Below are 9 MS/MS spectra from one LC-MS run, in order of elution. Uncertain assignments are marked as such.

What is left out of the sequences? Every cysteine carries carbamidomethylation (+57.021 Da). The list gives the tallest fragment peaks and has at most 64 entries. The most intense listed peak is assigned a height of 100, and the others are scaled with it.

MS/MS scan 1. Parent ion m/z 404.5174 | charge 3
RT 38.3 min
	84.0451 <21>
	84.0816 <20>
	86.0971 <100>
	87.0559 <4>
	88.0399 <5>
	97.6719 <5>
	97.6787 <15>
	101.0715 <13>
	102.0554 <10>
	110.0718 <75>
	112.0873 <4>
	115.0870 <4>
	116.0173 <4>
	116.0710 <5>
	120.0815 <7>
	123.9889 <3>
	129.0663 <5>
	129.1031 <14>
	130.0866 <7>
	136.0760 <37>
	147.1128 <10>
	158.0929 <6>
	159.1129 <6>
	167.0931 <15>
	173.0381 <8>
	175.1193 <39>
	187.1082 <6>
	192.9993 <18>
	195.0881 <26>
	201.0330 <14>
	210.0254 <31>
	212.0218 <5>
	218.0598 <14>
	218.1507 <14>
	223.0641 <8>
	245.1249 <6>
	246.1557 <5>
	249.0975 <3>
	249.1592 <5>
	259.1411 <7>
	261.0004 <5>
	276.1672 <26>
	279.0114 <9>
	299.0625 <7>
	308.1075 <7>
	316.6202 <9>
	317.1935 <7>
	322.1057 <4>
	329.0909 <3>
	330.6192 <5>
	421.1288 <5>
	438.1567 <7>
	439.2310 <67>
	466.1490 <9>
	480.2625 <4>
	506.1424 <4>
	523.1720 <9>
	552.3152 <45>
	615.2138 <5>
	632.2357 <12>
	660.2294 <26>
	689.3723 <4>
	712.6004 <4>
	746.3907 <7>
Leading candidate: CGQ[Ammonia-loss]HGHLYTR [75%]
Ions assigned: 86.10 = immonium L/I; 110.07 = immonium H; 112.09 = immonium R-17; 136.08 = immonium Y; 158.09 = y(1)-17; 167.09 = int. HG-28; 175.12 = y(1); 195.09 = int. HG; 218.06 = b(2); 249.10 = int. Q[Ammonia-loss]H; 259.14 = y(2)-17; 276.17 = y(2); 322.11 = b(6)-17^2; 329.09 = b(3); 330.62 = b(6)^2; 438.16 = a(4); 439.23 = y(3); 466.15 = b(4); 506.14 = b(5)-17; 523.17 = b(5); 552.32 = y(4); 632.24 = a(6); 660.23 = b(6); 689.37 = y(5); 746.39 = y(6)

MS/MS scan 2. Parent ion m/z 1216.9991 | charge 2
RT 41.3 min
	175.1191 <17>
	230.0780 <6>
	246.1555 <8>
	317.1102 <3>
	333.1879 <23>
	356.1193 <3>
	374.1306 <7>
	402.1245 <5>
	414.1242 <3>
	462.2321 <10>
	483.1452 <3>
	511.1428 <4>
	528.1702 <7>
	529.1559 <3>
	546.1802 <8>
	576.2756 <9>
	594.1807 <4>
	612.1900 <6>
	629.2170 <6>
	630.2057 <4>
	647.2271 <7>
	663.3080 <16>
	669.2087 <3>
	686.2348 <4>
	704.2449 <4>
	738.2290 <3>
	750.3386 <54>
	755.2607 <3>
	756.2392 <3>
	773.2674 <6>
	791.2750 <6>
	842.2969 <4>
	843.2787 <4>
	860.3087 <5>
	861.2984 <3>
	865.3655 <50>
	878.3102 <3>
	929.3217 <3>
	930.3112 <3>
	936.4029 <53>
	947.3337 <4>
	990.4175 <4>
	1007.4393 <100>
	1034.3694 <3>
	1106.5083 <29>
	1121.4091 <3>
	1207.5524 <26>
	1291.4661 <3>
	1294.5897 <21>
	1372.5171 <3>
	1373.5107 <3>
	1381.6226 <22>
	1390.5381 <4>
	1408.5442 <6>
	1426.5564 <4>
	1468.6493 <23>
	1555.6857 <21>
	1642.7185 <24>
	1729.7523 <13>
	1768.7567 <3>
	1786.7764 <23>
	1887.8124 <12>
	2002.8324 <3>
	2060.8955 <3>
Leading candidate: GSNN[Deamidated]GDTGSSSSSSTVAADSSNESAR [60%]; GSN[Deamidated]NGDTGSSSSSSTVAADSSNESAR [35%]
Positional isomers that this scan does not fully resolve.
Ions assigned for the leading candidate: 175.12 = y(1); 230.08 = int. NN[Deamidated]; 246.16 = y(2); 317.11 = int. SNN[Deamidated]; 333.19 = y(3); 356.12 = b(4)-18; 374.13 = b(4); 402.12 = int. NN[Deamidated]GD; 414.12 = b(5)-17; 462.23 = y(4); 528.17 = b(6)-18; 529.16 = b(6)-17; 546.18 = b(6); 576.28 = y(5); 629.22 = b(7)-18; 630.21 = b(7)-17; 647.23 = b(7); 663.31 = y(6); 686.23 = b(8)-18; 704.24 = b(8); 750.34 = y(7); 773.27 = b(9)-18; 791.28 = b(9); 860.31 = b(10)-18; 865.37 = y(8); 878.31 = b(10); 936.40 = y(9); 947.33 = b(11)-18; 990.42 = y(10)-17; 1007.44 = y(10); 1034.37 = b(12)-18; 1106.51 = y(11); 1121.41 = b(13)-18; 1207.55 = y(12); 1294.59 = y(13); 1381.62 = y(14); 1408.54 = b(16)-18; 1426.56 = b(16); 1468.65 = y(15); 1555.69 = y(16); 1642.72 = y(17); 1729.75 = y(18); 1768.76 = y(19)-18; 1786.78 = y(19); 1887.81 = y(20); 2002.83 = y(21)

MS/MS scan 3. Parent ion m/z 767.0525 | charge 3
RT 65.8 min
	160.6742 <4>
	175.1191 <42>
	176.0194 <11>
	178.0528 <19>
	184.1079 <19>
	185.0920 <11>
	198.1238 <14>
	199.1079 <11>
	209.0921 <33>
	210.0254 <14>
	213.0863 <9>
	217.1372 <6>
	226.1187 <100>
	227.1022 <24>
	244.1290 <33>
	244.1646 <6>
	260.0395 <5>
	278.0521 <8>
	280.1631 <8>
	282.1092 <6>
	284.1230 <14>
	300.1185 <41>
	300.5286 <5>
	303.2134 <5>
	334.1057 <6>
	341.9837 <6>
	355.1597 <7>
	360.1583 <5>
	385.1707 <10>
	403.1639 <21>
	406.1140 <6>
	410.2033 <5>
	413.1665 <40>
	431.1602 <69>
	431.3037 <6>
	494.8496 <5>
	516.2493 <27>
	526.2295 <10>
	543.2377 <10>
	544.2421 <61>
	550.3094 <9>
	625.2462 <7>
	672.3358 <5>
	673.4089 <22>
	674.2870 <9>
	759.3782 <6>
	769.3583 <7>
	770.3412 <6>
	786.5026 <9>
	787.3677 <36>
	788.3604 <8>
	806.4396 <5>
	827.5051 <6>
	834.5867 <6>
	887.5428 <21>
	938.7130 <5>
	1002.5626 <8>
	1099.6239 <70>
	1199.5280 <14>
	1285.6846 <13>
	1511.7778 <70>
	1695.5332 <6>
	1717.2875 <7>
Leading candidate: DKPSDMIPEGEPDTLNQKKR picked at isotope +1 [99%]
Ions assigned: 175.12 = y(1); 185.09 = int. PS; 213.09 = int. PD; 226.12 = b(2)-18; 227.10 = b(2)-17; 244.13 = b(2); 282.11 = int. PSD-18; 284.12 = int. PEG; 300.12 = int. PSD; 303.21 = y(2); 334.11 = int. SDM; 360.16 = int. DMI; 410.20 = b(4)-18; 413.17 = int. PEGE; 431.16 = int. PSDM; 431.30 = y(3); 543.24 = b(5); 544.24 = int. PSDMI; 550.31 = y(9)^2; 625.25 = int. PEGEPD; 673.41 = y(5); 674.29 = b(6); 769.36 = b(7)-18; 770.34 = b(7)-17; 786.50 = y(6); 787.37 = b(7); 887.54 = y(7); 1002.56 = y(8); 1099.62 = y(9); 1199.53 = b(11); 1285.68 = y(11); 1511.78 = y(13)

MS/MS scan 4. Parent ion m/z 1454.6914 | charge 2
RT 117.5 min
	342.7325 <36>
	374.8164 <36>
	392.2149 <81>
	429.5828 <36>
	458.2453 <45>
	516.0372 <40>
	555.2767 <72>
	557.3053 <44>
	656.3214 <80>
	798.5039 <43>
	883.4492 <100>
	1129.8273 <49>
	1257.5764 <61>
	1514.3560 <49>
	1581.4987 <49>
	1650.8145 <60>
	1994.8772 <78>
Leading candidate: VGMGVLKLDSDKYEDQMDNITYGSTK picked at isotope +1 [90%]
Ions assigned: 392.21 = y(4); 555.28 = y(5); 557.31 = b(6); 656.32 = y(6); 798.50 = b(8); 883.45 = y(8); 1257.58 = y(11); 1650.81 = b(15); 1994.88 = y(17)

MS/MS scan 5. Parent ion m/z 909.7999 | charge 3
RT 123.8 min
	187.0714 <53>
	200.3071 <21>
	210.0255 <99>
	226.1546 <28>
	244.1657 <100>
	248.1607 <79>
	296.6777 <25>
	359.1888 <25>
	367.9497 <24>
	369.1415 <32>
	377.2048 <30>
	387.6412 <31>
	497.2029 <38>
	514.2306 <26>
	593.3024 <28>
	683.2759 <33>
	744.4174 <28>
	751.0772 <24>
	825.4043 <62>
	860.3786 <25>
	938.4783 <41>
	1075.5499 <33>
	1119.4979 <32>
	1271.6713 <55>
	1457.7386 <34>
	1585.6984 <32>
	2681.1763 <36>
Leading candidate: QAGEQWQVTLKDAPVHIVDAYETK picked at isotope +1 [90%]
Ions assigned: 187.07 = int. GE; 248.16 = y(2); 369.14 = b(4)-17; 377.20 = y(3); 497.20 = b(5)-17; 514.23 = b(5); 593.30 = y(5)-18; 683.28 = b(6)-17; 825.40 = y(7); 938.48 = y(8); 1075.55 = y(9); 1271.67 = y(11); 1457.74 = y(13)

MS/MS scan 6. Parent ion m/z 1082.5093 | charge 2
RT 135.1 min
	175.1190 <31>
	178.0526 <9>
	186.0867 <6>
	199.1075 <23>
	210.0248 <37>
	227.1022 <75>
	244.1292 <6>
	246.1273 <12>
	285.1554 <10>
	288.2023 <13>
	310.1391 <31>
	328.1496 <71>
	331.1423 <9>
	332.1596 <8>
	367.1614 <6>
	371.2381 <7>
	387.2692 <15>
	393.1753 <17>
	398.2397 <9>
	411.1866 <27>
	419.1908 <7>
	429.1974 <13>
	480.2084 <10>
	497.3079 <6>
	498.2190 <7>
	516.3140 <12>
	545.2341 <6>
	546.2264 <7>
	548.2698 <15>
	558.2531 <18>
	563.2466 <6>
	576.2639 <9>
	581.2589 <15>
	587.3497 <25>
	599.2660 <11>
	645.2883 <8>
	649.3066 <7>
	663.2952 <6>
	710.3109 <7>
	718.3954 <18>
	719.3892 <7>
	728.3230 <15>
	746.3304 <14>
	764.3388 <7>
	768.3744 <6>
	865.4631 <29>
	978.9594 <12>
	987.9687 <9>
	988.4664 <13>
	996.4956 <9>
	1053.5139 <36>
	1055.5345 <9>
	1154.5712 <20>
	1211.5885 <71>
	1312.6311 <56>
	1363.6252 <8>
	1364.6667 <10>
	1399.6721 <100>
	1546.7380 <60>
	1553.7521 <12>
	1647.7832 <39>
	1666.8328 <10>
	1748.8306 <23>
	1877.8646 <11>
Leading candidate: STPETTFSTGTGMFMAEVIR picked at isotope +1 [99%]
Ions assigned: 175.12 = y(1); 199.11 = int. TP; 227.10 = int. PE; 288.20 = y(2); 310.14 = int. TPE-18; 328.15 = int. TPE; 387.27 = y(3); 393.18 = int. FSTG; 429.20 = int. TPET; 498.22 = b(5)-18; 516.31 = y(4); 576.26 = int. PETTF; 587.35 = y(5); 599.27 = b(6)-18; 663.30 = int. PETTFS; 718.40 = y(6); 746.33 = b(7)-18; 764.34 = b(7); 865.46 = y(7); 978.96 = y(18)-18^2; 987.97 = y(18)^2; 988.47 = y(18)^2 13C; 996.50 = y(8); 1053.51 = y(9); 1154.57 = y(10); 1211.59 = y(11); 1312.63 = y(12); 1399.67 = y(13); 1546.74 = y(14); 1647.78 = y(15); 1748.83 = y(16); 1877.86 = y(17)

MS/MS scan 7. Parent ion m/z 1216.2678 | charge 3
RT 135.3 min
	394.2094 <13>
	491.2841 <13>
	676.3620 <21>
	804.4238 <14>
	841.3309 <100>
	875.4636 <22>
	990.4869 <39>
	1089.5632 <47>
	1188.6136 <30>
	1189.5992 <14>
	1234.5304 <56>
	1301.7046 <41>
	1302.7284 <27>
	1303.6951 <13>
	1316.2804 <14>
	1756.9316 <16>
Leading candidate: HSEEASEAPPAQPSTGAELLDAGVLVVDAQGTLTER picked at isotope +1 [90%]
Ions assigned: 394.21 = int. PPAQ; 676.36 = y(6); 804.42 = y(7); 841.33 = b(8); 875.46 = y(8); 990.49 = y(9); 1089.56 = y(10); 1188.61 = y(11); 1234.53 = b(12); 1301.70 = y(12); 1756.93 = y(17)

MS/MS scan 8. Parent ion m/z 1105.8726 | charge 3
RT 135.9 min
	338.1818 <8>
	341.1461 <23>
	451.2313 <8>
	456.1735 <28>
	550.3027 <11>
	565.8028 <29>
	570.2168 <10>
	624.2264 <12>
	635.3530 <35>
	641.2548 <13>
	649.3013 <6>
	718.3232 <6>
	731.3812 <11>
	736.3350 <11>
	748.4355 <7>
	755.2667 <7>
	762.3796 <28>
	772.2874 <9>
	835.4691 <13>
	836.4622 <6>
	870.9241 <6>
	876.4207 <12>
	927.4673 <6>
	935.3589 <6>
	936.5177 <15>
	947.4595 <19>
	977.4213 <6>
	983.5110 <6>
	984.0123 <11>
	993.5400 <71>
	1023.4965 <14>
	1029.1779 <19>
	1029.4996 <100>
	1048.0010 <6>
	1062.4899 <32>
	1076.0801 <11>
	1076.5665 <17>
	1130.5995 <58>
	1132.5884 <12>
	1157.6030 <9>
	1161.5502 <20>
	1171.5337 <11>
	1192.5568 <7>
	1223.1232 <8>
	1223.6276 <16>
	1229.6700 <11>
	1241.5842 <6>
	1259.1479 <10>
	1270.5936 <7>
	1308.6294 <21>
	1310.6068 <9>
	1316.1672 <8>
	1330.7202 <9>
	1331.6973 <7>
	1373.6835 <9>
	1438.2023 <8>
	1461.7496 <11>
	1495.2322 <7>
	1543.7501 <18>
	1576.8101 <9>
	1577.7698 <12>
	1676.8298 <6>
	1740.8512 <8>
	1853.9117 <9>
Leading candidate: DIPNEDN[Deamidated]AMYGKLLYDMTVHGTSLPSIYR picked at isotope +1 [55%]; DIPNEDNAMYGKLLYDMTVHGTSLPSIYR picked at isotope +2 [30%]
Deamidation and a 13C precursor both add about 1 Da.
Ions assigned for the leading candidate: 338.18 = y(2); 341.15 = int. PNE; 456.17 = int. PNED; 565.80 = y(10)^2; 635.35 = y(5); 731.38 = y(13)^2; 748.44 = y(6); 835.47 = y(7); 936.52 = y(8); 983.51 = y(17)^2; 984.01 = y(17)^2 13C; 993.54 = y(9); 1029.50 = y(27)^3; 1076.08 = y(19)^2; 1130.60 = y(10); 1157.60 = y(20)^2; 1223.12 = y(21)^2; 1223.63 = y(21)^2 13C; 1229.67 = y(11); 1316.17 = y(23)^2; 1330.72 = y(12); 1373.68 = y(24)^2; 1438.20 = y(25)^2; 1461.75 = y(13); 1495.23 = y(26)^2; 1543.75 = y(27)^2

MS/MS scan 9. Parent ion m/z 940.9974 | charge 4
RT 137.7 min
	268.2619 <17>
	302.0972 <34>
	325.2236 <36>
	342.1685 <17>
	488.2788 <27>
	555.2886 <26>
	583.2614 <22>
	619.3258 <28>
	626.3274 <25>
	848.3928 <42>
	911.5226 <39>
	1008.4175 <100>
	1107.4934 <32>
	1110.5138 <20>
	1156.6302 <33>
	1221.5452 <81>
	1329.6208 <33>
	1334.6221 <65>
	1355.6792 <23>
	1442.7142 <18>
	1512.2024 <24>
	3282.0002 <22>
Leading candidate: LIPVKPQAGHTVKEGAEEVLNTILNVCNDMGNAVK picked at isotope +2 [60%]
Ions assigned: 325.22 = int. PVK; 488.28 = y(5); 619.33 = y(6); 848.39 = y(8); 1008.42 = y(9); 1107.49 = y(10); 1156.63 = b(22)^2; 1221.55 = y(11); 1334.62 = y(12)

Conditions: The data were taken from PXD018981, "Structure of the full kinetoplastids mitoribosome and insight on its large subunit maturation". The study covers Leishmania tarentolae and Trypanosoma cruzi cruzi. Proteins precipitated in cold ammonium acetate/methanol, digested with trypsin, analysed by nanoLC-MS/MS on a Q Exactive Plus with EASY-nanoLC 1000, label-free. Enzyme used for proteolysis: trypsin. Ion dissociation was performed by HCD.